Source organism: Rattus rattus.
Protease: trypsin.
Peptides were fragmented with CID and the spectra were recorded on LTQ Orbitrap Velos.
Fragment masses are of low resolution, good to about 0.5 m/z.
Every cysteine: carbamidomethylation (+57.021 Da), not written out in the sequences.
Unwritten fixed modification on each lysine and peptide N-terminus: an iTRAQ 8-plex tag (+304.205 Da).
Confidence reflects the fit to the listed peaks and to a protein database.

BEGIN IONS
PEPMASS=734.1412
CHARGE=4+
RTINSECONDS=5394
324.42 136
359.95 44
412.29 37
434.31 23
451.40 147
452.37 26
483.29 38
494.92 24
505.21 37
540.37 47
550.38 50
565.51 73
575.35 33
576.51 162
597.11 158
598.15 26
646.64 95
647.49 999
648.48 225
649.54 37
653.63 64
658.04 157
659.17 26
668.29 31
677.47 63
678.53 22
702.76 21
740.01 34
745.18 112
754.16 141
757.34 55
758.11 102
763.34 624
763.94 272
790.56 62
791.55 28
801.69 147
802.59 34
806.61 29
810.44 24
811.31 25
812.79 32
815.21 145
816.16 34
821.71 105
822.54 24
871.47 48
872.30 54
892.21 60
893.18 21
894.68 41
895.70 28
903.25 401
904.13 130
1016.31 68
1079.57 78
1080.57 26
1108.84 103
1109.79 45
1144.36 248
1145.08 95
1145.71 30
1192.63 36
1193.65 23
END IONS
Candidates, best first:
1. DGTVLCELINSLYPEGQAPVK + a sodium ion in place of a proton (+21.982 Da) (site open) (confidence 90%)
Neutral mass: 2932.536 Da
Labelled peaks:
- 324.42: y3^2
- 434.31: y1-17
- 451.40: y1
- 576.51: y8^2
- 597.11: b8^2
- 647.49: y3
- 648.48: y3 isotope
- 658.04: y9^2
- 677.47: b4
- 678.53: b4 isotope
- 745.18: b11-18^2
- 754.16: b11^2
- 758.11: y11^2
- 790.56: b5
- 791.55: b5 isotope
- 801.69: b12-18^2
- 810.44: b12^2
- 815.21: y12^2
- 871.47: y13^2
- 903.25: y6
- 904.13: y6 isotope
- 1079.57: b7
- 1080.57: b7 isotope
- 1108.84: b17^2
- 1144.36: b18^2